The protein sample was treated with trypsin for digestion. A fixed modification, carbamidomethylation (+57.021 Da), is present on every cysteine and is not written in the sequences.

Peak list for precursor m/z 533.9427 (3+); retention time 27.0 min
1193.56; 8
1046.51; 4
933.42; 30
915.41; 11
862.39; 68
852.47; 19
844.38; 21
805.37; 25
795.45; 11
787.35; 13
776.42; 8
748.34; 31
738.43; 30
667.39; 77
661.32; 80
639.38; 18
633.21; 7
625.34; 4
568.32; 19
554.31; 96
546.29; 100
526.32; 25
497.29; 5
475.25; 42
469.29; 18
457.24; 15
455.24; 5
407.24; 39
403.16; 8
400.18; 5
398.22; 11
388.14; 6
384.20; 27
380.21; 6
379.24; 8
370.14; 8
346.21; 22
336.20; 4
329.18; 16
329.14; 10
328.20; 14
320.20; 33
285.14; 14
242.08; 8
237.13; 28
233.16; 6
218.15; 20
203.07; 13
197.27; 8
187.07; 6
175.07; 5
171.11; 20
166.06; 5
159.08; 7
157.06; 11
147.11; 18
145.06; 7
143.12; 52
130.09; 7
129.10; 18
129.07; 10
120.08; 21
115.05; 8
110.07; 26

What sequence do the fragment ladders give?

Charge 3+ and m/z 533.9427 put the neutral mass of the precursor at 1598.806 Da.

y ions read from the C-terminal end; the starting point is water plus a proton (19.018):
y1 147.11: +128.09 = K
y2 218.15: +71.04 = A
y3 346.21: +128.06 = Q
y4 475.25: +129.04 = E
y5 546.29: +71.04 = A
y6 661.32: +115.03 = D
y7 748.34: +87.02 = S
y8 805.37: +57.03 = G
y9 862.39: +57.02 = G
y10 933.42: +71.03 = A
y11 1046.51: +113.09 = L/I
The last y ion falls 553.30 short of MH+, which corresponds to a gap (residues unknown)

b ions, from the N-terminus, starting at a proton (1.007):
b2 171.11: +170.10 = perhaps A + V, or G + L/I (order unknown)
b4 407.24: +236.13 = perhaps H + V (order unknown)
b5 554.31: +147.07 = F
b6 667.39: +113.08 = L/I
b7 738.43: +71.04 = A
b8 795.45: +57.02 = G
b9 852.47: +57.02 = G

The steps fix (170.10 Da)(236.13 Da)FLAGGSDAEQAK, where a mass stands for residues that they leave open. L is written for L/I.

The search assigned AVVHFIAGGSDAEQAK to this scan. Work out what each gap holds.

170.10: AV, 170.106 by calculation
236.13: VH, 236.127 by calculation
The peptide's calculated mass is 1598.805 Da.

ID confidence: very high, 99%
Assigned peaks: 115.05 [internal-GG], 120.08 [immonium F], 129.07 [internal-AG], 129.10 [y1-H2O], 130.09 [y1-NH3], 143.12 [a2], 145.06 [internal-GS], 147.11 [y1], 159.08 [internal-DA-CO], 171.11 [b2], 175.07 [internal-SD-CO], 187.07 [internal-DA], 203.07 [internal-SD], 218.15 [y2], 237.13 [internal-VH], 285.14 [internal-HF], 328.20 [y3-H2O], 329.14 [internal-AEQ], 329.18 [y3-NH3], 336.20 [internal-VVH], 346.21 [y3], 379.24 [a4], 384.20 [internal-VHF], 398.22 [internal-HFI], 400.18 [internal-AEQA], 407.24 [b4], 457.24 [y4-H2O], 475.25 [y4], 497.29 [internal-VHFI], 526.32 [a5], 546.29 [y5], 554.31 [b5], 661.32 [y6], 667.39 [b6], 738.43 [b7], 748.34 [y7], 795.45 [b8], 805.37 [y8], 844.38 [y9-H2O], 852.47 [b9], 862.39 [y9], 915.41 [y10-H2O], 933.42 [y10], 1046.51 [y11]